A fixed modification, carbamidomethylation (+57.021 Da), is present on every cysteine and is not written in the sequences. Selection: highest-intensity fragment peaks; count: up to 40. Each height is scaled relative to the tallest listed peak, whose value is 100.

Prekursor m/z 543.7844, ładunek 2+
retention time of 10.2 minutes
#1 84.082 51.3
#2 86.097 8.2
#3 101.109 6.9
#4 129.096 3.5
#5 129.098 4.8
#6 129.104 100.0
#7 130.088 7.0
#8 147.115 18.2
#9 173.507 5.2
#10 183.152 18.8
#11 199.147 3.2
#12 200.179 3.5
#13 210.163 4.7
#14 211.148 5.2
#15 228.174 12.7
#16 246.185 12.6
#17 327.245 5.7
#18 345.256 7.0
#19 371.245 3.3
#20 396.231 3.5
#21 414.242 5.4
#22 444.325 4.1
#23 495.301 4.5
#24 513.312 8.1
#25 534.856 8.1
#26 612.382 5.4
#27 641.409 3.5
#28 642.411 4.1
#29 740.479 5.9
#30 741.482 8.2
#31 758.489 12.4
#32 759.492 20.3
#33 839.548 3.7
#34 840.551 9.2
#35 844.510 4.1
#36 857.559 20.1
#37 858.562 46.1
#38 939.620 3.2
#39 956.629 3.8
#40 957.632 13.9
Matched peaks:
ion	m/z
y3 +PVR	371.25
L/I immonium	86.10
Peptide: SNQADSLPVR (60%)

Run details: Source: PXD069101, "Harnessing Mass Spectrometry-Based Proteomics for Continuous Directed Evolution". Species sampled: Saccharomyces cerevisiae. Enzymatic digestion was performed using trypsin. Fragmentation by HCD.